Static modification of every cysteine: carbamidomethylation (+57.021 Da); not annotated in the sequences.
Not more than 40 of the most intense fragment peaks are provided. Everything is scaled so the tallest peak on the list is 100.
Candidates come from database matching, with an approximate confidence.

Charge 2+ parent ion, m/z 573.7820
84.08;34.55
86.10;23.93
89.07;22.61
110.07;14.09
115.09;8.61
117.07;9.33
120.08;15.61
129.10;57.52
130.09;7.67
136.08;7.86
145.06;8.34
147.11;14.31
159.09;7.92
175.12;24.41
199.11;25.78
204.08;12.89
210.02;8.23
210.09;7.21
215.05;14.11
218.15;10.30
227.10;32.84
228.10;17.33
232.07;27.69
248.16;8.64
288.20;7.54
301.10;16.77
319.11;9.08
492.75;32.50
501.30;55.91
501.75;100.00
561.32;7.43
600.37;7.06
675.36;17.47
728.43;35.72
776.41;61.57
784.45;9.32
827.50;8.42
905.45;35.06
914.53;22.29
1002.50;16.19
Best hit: GSPETNCLIR (confidence 99%)
Chemical formula: C46H79N15O17S | Monoisotopic mass: 1145.5499 Da | Explained intensity: 40% | Observed mass: 1145.549 Da | Stretches of unproven order: G1-S2, C7-L8
Ion assignments: 501.75 y8²⁺; 776.41 y6; 905.45 y7; 492.75 y8-H2O²⁺; 175.12 y1; 86.10 L/I immonium; 675.36 y5; 1002.50 y8; 117.07 a2; 145.06 b2; 288.20 y2; 561.32 y4

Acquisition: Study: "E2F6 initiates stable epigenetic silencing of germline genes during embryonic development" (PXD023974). Sample origin: Mus musculus. Recorded for this sample: strain: E14TG2a embryonic stem cells; material: nuclear extract; genotype: 3xHA-E2F6 expressing; treatment: anti-HA immunoprecipitation. Spectra were acquired on Q Exactive Plus.